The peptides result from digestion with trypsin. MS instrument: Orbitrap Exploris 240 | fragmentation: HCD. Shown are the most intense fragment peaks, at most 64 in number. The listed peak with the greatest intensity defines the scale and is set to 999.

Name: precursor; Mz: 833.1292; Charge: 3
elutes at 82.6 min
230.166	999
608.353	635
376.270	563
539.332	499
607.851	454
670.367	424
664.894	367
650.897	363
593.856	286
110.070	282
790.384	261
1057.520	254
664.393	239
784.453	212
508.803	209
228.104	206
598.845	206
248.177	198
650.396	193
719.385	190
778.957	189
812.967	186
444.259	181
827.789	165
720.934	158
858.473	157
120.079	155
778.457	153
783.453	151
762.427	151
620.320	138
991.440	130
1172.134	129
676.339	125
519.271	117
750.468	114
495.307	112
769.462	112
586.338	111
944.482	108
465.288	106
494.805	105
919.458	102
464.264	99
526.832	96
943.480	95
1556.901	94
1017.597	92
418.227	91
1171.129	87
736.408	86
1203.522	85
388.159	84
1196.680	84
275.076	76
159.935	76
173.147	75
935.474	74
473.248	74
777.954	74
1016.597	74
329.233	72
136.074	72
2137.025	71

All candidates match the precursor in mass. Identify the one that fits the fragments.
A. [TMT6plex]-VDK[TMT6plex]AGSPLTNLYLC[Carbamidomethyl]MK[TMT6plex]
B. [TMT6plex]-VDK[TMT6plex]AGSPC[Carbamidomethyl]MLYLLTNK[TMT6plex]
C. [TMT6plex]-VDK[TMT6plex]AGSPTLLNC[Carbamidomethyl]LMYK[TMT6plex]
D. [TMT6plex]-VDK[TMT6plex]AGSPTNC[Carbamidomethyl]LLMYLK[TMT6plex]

Choose C, [TMT6plex]-VDK[TMT6plex]AGSPTLLNC[Carbamidomethyl]LMYK[TMT6plex]. Count the b and y ions that match: 9 for A, 6 for B, 15 for C and 9 for D.

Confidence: near certain, 99%
Fragment assignments: 136.07: imm Y; 230.17: whole tag; 329.23: b1; 376.27: y1; 388.16: LNC[Carbamidomethyl] internal; 444.26: b2; 465.29: b5²⁺; 508.80: b6²⁺; 539.33: y2; 598.85: b8-H2O²⁺; 607.85: b8²⁺; 608.35: b8²⁺ M+1; 664.39: b9²⁺; 664.89: b9²⁺ M+1; 670.37: y3; 720.93: b10²⁺; 777.95: b11²⁺; 783.45: y4; 943.48: y5; 944.48: y5 M+1; 1016.60: b6; 1017.60: b6 M+1; 1057.52: y6; 1196.68: b8-H2O